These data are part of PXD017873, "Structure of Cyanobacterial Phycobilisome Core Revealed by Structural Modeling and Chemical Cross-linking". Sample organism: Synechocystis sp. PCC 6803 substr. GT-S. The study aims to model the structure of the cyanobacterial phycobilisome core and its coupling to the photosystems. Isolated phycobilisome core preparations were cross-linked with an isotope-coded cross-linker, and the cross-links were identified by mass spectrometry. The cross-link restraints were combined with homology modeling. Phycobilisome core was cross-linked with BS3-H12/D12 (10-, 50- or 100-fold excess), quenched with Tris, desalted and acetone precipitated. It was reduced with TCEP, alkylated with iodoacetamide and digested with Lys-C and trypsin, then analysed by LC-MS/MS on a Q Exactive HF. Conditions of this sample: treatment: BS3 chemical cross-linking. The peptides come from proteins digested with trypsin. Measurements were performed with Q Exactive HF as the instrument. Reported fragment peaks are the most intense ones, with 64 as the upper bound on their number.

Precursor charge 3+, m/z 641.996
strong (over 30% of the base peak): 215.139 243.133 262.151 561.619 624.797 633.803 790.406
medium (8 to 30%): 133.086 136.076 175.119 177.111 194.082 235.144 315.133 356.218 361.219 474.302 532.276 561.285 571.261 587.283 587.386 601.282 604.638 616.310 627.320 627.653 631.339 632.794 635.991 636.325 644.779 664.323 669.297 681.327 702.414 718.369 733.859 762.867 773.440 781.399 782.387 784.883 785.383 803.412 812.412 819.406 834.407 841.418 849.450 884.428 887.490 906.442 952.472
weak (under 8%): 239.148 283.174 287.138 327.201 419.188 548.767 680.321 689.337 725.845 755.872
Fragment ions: 175.119: y1 | 262.151: y2 | 361.219: y3 | 474.302: y4 | 587.386: y5 | 702.414: y6 | 887.490: y8 | 784.883: y14^2+ | 841.418: y15^2+ | 561.285: y15^3+ | 243.133: b2 | 356.218: b3 | 215.139: a2 | 635.991: precursor-H2O^3+ | 636.325: precursor-NH3^3+ | 561.619: y15^3+ M+1 | 785.383: y14^2+ M+1
Peptide: LEIAETLTQNADLIVSR + a calcium ion in place of two protons (+37.947 Da) (site open) - 90%